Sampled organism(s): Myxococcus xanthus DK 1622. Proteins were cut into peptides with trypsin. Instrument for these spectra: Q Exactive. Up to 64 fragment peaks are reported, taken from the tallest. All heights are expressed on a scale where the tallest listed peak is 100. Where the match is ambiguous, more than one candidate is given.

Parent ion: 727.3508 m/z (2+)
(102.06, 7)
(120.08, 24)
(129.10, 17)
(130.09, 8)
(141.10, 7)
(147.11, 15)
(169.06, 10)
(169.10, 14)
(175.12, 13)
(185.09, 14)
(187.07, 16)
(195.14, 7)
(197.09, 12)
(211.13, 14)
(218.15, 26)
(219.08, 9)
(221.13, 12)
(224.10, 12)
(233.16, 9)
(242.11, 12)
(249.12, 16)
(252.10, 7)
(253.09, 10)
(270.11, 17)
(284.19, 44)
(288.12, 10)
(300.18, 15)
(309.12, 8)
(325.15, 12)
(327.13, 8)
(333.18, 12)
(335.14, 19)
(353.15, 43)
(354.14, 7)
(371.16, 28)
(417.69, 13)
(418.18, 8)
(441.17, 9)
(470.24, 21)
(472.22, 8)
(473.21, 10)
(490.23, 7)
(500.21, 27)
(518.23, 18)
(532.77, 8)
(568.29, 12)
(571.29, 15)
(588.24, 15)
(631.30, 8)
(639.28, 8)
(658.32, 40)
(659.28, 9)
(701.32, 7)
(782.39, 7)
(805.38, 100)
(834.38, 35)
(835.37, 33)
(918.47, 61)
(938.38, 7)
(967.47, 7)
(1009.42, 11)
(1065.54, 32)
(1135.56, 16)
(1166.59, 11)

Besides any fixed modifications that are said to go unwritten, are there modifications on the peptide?
Nope.

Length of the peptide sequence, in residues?
The peptide is 13 residues long.

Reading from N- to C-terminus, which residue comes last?
Lysine, symbol K.

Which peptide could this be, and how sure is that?
EGTTFIFSTHDAK, 99%

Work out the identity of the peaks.
  102.06 a1
  120.08 F immonium
  129.10 y1-H2O
  130.09 y1-NH3
  147.11 y1
  169.06 b2-H2O
  187.07 b2
  218.15 y2
  221.13 TF-CO internal
  249.12 TF internal
  253.09 HD internal
  270.11 b3-H2O
  288.12 b3
  333.18 y3
  354.14 THD internal
  371.16 b4-H2O
  441.17 STHD internal
  470.24 y4
  518.23 b5-H2O
  571.29 y5
  658.32 y6
  805.38 y7
  918.47 y8
  1065.54 y9
  1166.59 y10

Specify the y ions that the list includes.
y1, y2, y3, y4, y5, y6, y7, y8, y9 and y10.

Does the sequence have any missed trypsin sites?
None present.